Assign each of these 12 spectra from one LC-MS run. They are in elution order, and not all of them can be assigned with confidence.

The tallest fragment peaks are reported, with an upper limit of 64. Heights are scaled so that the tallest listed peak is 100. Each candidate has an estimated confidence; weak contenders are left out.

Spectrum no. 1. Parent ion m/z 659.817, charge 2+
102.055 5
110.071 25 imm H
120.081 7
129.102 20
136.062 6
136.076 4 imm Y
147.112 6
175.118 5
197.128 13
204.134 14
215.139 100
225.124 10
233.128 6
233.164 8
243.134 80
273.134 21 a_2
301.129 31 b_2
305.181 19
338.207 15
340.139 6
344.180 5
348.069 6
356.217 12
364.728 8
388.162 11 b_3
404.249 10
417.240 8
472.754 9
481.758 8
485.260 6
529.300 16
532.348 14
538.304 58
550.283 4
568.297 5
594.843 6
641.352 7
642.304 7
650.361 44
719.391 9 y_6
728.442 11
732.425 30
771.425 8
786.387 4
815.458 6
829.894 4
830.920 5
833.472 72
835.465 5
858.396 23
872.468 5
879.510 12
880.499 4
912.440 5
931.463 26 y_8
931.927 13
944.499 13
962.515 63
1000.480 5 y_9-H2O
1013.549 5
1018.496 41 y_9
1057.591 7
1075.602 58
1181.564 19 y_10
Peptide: HYSPDTNCRIL
Confidence: 90%
Other candidates: none in contention
Intensity explained: 18%
Cleavages seen: 4 of 10
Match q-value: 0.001
Neutral mass: 1317.619 Da
Further peaks fit a co-eluting peptide: EILETAEKVTGK [z=2] - y_1 147.112, y_2 204.134, b_2 243.134, y_3 305.181, b_3 356.217, y_4 404.249, b_4 485.260, y_5 532.348, y_7 732.425, b_7 786.387, y_8 833.472, y_9 962.515, b_9 1013.549, y_10 1075.602

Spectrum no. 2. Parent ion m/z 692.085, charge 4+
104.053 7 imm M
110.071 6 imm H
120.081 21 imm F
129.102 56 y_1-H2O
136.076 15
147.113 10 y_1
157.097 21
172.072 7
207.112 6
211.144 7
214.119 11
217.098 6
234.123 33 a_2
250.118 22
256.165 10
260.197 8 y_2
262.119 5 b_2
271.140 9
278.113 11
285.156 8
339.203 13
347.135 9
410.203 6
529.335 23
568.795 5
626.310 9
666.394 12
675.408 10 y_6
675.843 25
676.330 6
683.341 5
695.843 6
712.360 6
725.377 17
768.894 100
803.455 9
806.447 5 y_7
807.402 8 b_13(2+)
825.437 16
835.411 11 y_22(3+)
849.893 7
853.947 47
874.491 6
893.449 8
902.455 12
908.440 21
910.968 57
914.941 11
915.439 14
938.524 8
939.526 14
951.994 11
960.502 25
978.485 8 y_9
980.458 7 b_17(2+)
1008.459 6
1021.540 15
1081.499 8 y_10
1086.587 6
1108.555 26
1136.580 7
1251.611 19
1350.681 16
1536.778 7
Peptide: NFPADHKWNKLDFACGDMNTSIIK
Confidence: 90%
Other candidates: none in contention
Intensity explained: 21%
Cleavages seen: 8 of 23
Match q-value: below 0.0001
Neutral mass: 2764.311 Da
Further peaks fit a co-eluting peptide: GVVNGISVVDDFAHHPTAIK [z=3] - b_2 157.097, b_3 256.165, y_5 529.335, y_6 666.394, y_7 803.455, y_8 874.491, y_10 1136.580, y_11 1251.611, y_12 1350.681, y_14 1536.778

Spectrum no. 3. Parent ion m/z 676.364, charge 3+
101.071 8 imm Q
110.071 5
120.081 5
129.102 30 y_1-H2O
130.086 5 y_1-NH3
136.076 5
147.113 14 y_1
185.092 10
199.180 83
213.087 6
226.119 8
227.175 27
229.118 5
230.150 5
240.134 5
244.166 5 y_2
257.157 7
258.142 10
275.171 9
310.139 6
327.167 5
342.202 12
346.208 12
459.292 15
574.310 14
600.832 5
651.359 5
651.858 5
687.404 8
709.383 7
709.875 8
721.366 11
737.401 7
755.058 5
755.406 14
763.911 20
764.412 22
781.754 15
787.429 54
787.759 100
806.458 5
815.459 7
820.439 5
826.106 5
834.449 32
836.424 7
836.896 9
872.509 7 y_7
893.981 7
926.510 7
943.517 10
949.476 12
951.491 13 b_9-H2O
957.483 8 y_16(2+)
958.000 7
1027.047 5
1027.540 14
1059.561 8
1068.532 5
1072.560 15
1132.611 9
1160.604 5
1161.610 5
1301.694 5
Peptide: IGKEGNLQEWMIDRIPK
Confidence: 85%
Other candidates: none in contention
Intensity explained: 11%
Cleavages seen: 4 of 16
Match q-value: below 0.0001
Neutral mass: 2026.070 Da
Further peaks fit a co-eluting peptide: LLDPPLHEFLPQTKEQQLDLAQK [z=4] - b_2 227.175, y_2 275.171, b_3 342.202, y_3 346.208, y_4 459.292, y_6 687.404, y_7 815.459, y_8 943.517, y_9 1072.560

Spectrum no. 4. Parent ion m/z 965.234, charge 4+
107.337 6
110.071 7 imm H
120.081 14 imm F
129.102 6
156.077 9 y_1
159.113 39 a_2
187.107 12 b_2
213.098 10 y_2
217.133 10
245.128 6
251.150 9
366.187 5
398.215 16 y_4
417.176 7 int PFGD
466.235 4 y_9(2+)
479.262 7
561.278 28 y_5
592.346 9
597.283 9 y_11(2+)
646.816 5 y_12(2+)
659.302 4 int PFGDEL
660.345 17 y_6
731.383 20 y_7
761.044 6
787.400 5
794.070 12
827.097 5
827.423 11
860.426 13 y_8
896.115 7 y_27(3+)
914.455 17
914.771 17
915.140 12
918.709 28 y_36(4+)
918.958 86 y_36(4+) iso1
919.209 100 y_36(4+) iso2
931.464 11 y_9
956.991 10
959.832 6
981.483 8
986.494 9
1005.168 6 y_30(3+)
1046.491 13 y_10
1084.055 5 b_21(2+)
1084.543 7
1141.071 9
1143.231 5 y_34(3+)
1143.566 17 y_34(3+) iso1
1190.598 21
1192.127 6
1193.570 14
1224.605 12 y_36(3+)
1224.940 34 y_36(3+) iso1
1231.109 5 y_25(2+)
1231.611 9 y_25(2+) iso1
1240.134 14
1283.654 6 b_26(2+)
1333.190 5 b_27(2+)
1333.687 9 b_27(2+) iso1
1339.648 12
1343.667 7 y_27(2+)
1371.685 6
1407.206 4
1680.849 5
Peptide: SVPFGDELKAQPQGGGVTLREADGGVVFDAEAVYGKGH
Confidence: 90%
Other candidates: none in contention
Intensity explained: 68%
Cleavages seen: 17 of 37
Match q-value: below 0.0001
Neutral mass: 3856.907 Da

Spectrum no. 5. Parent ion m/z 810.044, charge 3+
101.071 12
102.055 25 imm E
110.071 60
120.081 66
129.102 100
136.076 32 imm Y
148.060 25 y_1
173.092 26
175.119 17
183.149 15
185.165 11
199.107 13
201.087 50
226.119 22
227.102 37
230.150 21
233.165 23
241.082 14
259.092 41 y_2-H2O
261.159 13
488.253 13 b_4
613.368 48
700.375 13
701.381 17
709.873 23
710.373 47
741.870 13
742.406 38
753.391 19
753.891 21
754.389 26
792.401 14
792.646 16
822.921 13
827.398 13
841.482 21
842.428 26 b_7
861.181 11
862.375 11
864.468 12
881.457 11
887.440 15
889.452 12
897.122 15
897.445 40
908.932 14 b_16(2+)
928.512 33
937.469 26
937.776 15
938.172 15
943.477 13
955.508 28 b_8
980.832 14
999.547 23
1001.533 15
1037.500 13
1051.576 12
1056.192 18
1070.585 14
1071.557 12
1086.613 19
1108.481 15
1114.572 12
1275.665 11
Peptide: MKDLPAWLPSKDYPACYTAEE
Confidence: 90%
Other candidates: none in contention
Intensity explained: 14%
Cleavages seen: 5 of 20
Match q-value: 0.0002
Neutral mass: 2427.110 Da
Further peaks fit a co-eluting peptide: KLTGKPTISVGSVGLKGDFTNAFDGGPEAEAASVEPLVER [z=5] - y_1 175.119, y_5 613.368, y_6 742.406, y_7 841.482, y_8 928.512, y_9 999.547, y_10 1070.585

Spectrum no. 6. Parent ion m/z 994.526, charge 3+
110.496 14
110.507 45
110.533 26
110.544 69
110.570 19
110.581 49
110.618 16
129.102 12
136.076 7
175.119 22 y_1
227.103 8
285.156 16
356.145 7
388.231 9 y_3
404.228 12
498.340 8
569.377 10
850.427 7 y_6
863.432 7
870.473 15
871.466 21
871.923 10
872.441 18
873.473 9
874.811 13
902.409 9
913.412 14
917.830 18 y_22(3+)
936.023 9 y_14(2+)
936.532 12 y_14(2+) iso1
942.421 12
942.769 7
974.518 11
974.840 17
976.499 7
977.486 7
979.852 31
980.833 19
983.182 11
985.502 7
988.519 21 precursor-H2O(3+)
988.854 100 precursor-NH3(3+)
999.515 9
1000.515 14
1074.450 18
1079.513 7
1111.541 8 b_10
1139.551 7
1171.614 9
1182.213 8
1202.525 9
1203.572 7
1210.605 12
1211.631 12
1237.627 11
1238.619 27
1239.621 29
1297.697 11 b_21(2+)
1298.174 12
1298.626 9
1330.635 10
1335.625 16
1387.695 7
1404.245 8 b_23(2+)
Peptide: TEESLTHAIERIPQLRKEFWENVR
Confidence: 60%
Other candidates: none in contention
Neutral mass: 2980.556 Da

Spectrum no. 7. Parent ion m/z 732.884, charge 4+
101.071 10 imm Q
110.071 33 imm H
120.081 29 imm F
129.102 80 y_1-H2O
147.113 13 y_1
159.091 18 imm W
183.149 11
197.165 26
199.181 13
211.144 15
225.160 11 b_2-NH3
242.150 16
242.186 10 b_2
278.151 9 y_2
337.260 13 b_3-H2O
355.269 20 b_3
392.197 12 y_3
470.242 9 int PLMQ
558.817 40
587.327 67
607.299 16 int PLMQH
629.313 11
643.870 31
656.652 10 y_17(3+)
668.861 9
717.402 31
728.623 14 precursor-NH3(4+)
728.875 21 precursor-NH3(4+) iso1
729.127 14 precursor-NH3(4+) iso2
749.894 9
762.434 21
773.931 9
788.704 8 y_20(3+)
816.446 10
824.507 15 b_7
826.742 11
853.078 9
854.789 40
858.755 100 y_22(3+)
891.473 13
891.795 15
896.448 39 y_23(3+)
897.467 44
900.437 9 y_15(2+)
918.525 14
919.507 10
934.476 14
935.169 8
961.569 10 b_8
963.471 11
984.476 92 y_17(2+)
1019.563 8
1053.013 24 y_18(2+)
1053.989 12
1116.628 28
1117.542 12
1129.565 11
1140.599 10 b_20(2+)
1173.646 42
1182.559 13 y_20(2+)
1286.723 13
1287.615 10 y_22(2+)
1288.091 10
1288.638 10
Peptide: KLLPLMQHPALDRGDFYGLNWANMK
Confidence: 90%
Other candidates: none in contention
Intensity explained: 51%
Cleavages seen: 10 of 24
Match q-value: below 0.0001
Neutral mass: 2927.507 Da
Further peaks fit a co-eluting peptide: AGLQDENRPIGSFLFLGPTGVGKTELSK [z=4] - b_3 242.150, y_7 762.434, y_9 918.525, y_11 1116.628, y_12 1173.646

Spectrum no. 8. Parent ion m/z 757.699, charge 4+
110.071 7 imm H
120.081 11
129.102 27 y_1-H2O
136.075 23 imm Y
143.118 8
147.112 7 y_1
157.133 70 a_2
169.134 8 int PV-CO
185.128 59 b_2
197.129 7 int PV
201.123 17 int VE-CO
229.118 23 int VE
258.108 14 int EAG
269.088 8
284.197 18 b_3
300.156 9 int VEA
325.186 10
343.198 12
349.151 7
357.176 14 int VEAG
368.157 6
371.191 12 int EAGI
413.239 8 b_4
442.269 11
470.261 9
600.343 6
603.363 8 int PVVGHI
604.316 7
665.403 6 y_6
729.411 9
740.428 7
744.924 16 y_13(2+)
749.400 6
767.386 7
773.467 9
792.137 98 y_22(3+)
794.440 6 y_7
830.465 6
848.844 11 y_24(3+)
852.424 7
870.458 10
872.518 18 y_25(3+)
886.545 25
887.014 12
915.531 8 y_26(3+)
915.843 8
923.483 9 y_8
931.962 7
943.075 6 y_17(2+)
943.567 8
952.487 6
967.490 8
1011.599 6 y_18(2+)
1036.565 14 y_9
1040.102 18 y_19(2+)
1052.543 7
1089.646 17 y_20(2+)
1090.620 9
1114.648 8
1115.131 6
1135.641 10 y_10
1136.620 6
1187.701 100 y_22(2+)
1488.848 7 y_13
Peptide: AIVEAGIPVVGHIGLLPQKVLEEGGYKIK
Confidence: 99%
Other candidates: none in contention
Intensity explained: 72%
Cleavages seen: 16 of 28
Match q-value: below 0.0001
Neutral mass: 3026.767 Da

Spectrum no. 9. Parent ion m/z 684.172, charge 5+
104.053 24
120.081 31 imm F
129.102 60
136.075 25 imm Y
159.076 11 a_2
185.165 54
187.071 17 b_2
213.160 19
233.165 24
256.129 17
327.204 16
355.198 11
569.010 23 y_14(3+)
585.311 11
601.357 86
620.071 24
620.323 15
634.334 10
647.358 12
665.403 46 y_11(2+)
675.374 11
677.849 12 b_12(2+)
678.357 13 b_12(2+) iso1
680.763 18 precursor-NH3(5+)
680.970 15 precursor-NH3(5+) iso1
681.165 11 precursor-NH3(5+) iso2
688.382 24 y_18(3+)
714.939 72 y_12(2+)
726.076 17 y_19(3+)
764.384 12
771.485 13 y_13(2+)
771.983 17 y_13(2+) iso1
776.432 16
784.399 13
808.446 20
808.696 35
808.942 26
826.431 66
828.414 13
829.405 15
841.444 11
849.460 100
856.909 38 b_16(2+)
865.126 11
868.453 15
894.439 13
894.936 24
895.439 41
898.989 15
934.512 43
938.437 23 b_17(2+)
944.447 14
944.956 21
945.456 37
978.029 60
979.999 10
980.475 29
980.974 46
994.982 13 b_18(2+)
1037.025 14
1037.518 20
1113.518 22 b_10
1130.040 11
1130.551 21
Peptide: GEEEDRVQGLKLGADDYIVKPFSIRELLAR
Confidence: 85%
Other candidates: none in contention
Intensity explained: 28%
Cleavages seen: 8 of 29
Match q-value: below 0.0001
Neutral mass: 3415.824 Da

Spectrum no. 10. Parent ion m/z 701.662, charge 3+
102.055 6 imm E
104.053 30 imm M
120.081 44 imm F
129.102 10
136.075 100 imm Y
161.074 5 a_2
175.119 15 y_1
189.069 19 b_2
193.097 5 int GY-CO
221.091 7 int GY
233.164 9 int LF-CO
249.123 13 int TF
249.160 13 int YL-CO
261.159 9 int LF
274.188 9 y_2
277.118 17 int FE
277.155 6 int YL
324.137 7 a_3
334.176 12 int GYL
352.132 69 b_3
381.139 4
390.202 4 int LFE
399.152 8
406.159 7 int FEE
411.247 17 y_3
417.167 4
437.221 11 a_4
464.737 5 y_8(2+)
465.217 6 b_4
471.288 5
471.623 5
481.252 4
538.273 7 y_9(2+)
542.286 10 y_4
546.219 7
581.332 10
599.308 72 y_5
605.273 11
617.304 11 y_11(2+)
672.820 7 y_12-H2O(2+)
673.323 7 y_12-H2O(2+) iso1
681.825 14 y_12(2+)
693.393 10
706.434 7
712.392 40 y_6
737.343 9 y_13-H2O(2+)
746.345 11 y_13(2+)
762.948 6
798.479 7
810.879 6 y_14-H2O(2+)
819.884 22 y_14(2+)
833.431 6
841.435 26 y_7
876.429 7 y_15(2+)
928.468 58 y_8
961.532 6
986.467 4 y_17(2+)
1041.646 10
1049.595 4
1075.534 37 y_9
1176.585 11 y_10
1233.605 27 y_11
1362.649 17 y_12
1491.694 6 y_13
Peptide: MGYLFEEGTFSEIGMHVR
Confidence: 99%
Other candidates: none in contention
Intensity explained: 87%
Cleavages seen: 17 of 17
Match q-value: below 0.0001
Neutral mass: 2101.964 Da

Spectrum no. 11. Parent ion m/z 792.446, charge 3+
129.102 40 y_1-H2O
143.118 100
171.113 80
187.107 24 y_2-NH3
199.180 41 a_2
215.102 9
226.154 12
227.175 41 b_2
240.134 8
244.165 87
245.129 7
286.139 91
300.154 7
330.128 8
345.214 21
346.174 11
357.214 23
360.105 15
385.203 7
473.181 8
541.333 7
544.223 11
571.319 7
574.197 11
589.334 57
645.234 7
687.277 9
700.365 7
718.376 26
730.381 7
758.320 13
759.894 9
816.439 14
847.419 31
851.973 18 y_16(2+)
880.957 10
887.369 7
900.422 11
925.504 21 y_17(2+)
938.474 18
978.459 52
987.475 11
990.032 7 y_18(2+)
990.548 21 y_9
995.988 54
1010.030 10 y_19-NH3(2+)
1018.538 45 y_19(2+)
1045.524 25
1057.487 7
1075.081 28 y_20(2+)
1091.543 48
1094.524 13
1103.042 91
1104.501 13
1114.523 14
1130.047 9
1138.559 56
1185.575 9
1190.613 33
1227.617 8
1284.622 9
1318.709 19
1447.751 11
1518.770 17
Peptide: LLIGEFGSVENLLSNTDKLKGK
Confidence: 90%
Other candidates: none in contention
Intensity explained: 19%
Cleavages seen: 6 of 21
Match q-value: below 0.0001
Neutral mass: 2374.316 Da
Further peaks fit a co-eluting peptide: VADVDDELAEKVLMEEPFTPK [z=3] - b_2 171.113, y_2 244.165, b_3 286.139, y_3 345.214, y_5 589.334, y_6 718.376, y_7 847.419, y_8 978.459, y_9 1091.543, y_10 1190.613, y_11 1318.709, y_12 1447.751

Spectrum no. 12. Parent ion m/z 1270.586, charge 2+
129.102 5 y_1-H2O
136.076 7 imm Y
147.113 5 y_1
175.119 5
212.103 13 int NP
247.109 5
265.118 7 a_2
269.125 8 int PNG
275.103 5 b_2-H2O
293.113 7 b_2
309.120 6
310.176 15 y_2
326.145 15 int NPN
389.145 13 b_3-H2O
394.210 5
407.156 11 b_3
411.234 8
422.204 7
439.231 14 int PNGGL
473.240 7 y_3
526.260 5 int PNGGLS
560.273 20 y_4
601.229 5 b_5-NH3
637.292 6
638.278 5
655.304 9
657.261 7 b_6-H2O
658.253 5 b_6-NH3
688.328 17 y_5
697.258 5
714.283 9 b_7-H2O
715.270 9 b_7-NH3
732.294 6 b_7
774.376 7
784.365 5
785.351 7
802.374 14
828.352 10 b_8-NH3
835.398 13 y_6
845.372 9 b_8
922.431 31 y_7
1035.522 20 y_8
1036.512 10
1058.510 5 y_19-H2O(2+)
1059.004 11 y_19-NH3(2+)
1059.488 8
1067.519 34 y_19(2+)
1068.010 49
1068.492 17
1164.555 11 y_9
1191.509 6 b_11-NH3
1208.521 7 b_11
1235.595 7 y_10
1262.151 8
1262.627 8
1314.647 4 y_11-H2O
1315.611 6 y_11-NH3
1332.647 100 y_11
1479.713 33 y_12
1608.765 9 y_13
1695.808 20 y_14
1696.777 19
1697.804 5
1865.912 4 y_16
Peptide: EYNPNGGLSEFPAELSFQSYYK
Confidence: 99%
Other candidates: none in contention
Intensity explained: 72%
Cleavages seen: 18 of 21
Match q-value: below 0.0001
Neutral mass: 2539.157 Da

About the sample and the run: In terms of species, the sample is from Akkermansia muciniphila ATCC BAA-835. Recorded for this sample: strain: MucT (ATCC BAA-835); material: cells; medium: basal medium; treatment: vehicle control; time: 21 h. The protease used was trypsin. Precursors were fragmented using HCD; instrument: Orbitrap Exploris 480.